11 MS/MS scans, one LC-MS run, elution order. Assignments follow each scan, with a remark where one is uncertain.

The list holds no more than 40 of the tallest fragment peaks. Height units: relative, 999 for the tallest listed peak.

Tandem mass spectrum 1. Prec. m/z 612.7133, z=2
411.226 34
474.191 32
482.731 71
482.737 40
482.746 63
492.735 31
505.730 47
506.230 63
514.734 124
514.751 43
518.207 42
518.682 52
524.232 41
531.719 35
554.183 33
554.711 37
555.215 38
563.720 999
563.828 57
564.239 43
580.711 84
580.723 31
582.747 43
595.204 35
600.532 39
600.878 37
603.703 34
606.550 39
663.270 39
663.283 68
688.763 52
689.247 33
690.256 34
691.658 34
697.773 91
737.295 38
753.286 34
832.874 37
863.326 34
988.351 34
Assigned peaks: no assignments
Rank 1: unknown
Observed mass: 1223.412 Da

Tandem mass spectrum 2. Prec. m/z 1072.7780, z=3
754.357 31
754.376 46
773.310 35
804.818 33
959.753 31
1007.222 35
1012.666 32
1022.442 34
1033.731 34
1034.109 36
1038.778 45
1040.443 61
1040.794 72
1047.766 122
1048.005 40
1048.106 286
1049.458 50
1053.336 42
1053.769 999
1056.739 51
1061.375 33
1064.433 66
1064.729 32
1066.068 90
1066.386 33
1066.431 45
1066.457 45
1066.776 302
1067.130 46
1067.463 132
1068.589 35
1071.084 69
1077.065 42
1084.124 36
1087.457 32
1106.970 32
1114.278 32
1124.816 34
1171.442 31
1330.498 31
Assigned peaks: no assignments
Rank 1: unknown
Observed mass: 3215.312 Da

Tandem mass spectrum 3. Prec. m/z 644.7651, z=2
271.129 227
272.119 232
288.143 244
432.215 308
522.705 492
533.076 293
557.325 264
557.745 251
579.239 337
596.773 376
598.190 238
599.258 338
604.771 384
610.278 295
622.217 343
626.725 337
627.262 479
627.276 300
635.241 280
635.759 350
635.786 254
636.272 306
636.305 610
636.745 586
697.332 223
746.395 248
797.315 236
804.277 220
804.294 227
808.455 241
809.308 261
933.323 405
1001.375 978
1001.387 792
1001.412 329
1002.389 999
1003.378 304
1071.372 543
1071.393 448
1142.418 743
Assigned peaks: no assignments
Rank 1: not identified
Observed mass: 1287.516 Da

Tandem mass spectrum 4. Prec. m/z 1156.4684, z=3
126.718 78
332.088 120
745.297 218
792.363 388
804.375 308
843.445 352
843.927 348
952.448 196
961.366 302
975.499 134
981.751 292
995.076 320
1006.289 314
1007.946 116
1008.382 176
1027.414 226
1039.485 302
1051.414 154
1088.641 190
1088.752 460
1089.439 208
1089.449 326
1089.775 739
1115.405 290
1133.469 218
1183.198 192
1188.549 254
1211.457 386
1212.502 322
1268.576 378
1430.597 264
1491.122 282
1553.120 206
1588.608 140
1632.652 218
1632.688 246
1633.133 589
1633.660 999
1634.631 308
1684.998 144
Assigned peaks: no assignments
Rank 1: unidentified
Observed mass: 3466.383 Da

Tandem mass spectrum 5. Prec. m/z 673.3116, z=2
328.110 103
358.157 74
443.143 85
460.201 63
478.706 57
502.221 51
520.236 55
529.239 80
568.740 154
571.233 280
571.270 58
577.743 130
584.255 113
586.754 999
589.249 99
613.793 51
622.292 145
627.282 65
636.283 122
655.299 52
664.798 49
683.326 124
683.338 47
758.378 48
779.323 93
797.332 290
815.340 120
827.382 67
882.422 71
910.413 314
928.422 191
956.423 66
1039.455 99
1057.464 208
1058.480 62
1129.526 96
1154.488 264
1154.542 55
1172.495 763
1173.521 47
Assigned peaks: 882.42 is y9, 1057.46 is b12, 1039.46 is b12-H2O, 1154.49 is b13-NH3, 664.80 is prec-NH3++
Rank 1: YGVSGGGFSSASNR
Probability: 0.55
Observed mass: 1344.609 Da

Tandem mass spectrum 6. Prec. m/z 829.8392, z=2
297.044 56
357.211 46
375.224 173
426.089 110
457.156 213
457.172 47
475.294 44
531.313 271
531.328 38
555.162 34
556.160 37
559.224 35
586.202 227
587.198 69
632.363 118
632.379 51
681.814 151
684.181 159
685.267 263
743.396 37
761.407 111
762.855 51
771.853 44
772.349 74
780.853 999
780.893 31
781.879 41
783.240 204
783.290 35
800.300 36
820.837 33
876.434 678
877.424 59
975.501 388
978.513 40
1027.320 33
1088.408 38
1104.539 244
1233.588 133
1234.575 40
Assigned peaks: no assignments
Rank 1: none found
Observed mass: 1657.664 Da

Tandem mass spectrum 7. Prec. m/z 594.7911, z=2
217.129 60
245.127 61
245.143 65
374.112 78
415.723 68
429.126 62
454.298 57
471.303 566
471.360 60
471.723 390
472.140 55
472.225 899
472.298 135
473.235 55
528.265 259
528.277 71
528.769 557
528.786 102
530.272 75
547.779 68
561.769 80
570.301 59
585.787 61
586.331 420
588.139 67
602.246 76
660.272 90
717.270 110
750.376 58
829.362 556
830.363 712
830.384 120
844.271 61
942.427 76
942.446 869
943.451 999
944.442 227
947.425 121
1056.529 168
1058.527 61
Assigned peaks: no assignments
Rank 1: unassigned
Observed mass: 1187.568 Da

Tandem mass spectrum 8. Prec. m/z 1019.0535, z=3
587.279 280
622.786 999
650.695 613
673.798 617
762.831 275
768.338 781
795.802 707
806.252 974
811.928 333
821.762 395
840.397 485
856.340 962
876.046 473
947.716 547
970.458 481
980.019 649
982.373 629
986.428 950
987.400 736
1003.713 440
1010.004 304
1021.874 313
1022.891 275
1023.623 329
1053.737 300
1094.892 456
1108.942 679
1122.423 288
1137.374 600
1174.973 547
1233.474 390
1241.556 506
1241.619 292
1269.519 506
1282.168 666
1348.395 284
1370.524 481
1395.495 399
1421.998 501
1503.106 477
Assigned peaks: no assignments
Rank 1: not identified
Observed mass: 3054.139 Da

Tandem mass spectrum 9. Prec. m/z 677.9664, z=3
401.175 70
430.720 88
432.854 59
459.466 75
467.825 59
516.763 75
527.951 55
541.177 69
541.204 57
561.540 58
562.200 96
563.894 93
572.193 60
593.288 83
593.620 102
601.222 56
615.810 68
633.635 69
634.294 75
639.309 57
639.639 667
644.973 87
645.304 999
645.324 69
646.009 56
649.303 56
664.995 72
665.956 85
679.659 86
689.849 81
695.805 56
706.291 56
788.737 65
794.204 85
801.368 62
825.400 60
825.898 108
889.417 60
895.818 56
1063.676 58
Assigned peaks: 516.76 is y9++, 825.40 is y14++, 889.42 is y15++ +Q, 593.29 is y15+++, 645.30 is prec-H3PO4+++, 593.62 is y15+++ isotope, 825.90 is y14++ isotope
Rank 1: S[+79.9663]SQEM[+15.9949]ARNEQEGSKVQK
Probability: 0.25
Also possible: SS[+79.9663]QEM[+15.9949]ARNEQEGSKVQK 0.15
The peaks do not settle the modification site.
Observed mass: 2030.877 Da

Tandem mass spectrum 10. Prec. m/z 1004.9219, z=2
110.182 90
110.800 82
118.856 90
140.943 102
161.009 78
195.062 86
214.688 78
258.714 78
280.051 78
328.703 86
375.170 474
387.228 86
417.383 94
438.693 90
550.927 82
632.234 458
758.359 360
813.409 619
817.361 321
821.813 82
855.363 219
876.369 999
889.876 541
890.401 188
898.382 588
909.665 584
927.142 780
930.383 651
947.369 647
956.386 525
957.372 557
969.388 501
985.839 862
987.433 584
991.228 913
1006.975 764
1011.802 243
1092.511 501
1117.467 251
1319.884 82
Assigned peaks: 632.23 is y4, 876.37 is y6 +PF, 375.17 is b3 +TC[+57.0215]L, 930.38 is b15-NH3++
Rank 1: TC[+57.0215]LLNETGDEPFQY[+79.9663]KN
Probability: 0.50
Observed mass: 2007.829 Da

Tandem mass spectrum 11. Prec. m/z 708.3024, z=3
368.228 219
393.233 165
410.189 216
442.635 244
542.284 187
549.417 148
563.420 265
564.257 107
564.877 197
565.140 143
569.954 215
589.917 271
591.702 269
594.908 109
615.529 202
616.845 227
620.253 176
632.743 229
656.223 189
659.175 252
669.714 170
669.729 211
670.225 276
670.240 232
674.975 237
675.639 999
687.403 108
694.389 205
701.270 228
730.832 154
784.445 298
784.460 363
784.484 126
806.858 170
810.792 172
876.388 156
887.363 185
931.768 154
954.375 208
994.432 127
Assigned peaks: no assignments
Rank 1: unassigned
Observed mass: 2121.885 Da

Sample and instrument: The sample is from Homo sapiens. Sample details: strain: HEK293T; material: cell lysate; extract: TiO2 phosphopeptide enrichment. The peptides result from digestion with trypsin.